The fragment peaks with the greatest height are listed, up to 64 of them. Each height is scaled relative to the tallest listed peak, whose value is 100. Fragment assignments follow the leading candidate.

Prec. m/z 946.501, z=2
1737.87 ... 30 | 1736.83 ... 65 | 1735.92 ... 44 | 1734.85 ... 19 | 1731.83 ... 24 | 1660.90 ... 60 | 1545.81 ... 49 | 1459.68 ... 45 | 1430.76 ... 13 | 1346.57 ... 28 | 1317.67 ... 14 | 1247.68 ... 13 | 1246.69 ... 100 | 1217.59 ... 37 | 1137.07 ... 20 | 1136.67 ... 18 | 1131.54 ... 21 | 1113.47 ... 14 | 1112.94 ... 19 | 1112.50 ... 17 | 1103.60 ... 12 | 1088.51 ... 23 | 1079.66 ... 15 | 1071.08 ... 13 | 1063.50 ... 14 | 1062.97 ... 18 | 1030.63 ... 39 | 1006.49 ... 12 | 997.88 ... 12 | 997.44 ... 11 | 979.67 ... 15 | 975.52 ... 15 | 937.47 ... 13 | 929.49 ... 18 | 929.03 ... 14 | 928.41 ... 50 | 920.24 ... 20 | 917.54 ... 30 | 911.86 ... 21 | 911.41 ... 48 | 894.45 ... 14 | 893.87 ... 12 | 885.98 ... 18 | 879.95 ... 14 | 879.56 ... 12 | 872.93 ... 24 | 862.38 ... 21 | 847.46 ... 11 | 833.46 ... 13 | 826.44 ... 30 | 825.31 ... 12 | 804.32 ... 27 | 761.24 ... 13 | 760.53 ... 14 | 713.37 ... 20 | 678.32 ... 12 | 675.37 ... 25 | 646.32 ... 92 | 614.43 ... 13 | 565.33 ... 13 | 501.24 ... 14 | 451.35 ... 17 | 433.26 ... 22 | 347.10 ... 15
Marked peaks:
b8+: 1246.69
y6+: 646.32
b12+: 1660.90
b11+: 1545.81
y13+: 1459.68
b6+: 1030.63
y11+: 1217.59
b5+: 917.54
y12+: 1346.57
b4+: 804.32
b3+: 675.37
y10+: 1088.51
b1+: 433.26
b7+: 1131.54
y8+: 862.38
y3+: 347.10
y9+: 975.52
b9+: 1317.67
b8+ M+1: 1247.68
prec-H2O++: 937.47
y7+: 761.24
b10+: 1430.76
Assignment: [TMTpro]-QLEELLTDAIDDGR (almost certain, 99%)
Intensity explained: 46%; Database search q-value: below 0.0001; Source protein: Glycolate dehydrogenase, subunit GlcD (KY5_0745c, A0A291Q2L1); Position in protein: 855-868; Protein's organism: Streptomyces formicae; Stretches of unproven order: G13-R14

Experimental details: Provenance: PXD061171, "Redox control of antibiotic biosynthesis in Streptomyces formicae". The sample material stems from Streptomyces formicae. The sample: material: whole-cell biomass; medium: SFM agar; time: 5 days growth. Digestion protease: trypsin. Precursors were fragmented using CID; instrument: Orbitrap Eclipse. Fragment m/z values are accurate only to about 0.5.